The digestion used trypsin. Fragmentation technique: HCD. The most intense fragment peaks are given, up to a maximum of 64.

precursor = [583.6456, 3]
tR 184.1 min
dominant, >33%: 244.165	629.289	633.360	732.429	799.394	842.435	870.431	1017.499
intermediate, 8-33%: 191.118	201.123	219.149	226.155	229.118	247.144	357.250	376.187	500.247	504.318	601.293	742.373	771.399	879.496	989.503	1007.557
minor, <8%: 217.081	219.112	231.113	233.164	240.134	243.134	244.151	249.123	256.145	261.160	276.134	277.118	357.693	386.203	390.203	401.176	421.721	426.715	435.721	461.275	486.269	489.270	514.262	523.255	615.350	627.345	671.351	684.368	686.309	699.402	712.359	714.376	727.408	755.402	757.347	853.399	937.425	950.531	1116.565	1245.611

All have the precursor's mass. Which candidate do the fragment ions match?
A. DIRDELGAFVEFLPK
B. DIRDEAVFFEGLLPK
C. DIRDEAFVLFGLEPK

Answer: A
The b and y ion matches total 18 for A, 7 for B and 4 for C.

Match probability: 99%
Peak annotations:
191.118	int. AF-CO
201.123	a2
219.112	int. AF
219.149	int. FV-CO
226.155	y2-H2O
229.118	b2
233.164	int. FL-CO
243.134	int. EL
244.151	y4-NH3++
244.165	y2
247.144	int. FV
249.123	int. EF-CO
261.160	int. FL
276.134	int. GAF
277.118	int. EF
357.250	y3
376.187	int. FVE
390.203	int. EFL
401.176	int. RDE
426.715	b8-H2O++
435.721	b8++
489.270	int. VEFL
500.247	b4
504.318	y4
514.262	int. IRDE
523.255	int. FVEF
601.293	a5
615.350	y5-H2O
629.289	b5
633.360	y5
714.376	a6
732.429	y6
742.373	b6
771.399	a7
799.394	b7
842.435	a8
853.399	b8-NH3
870.431	b8
879.496	y7
950.531	y8
989.503	a9
1007.557	y9
1017.499	b9
1116.565	b10
1245.611	b11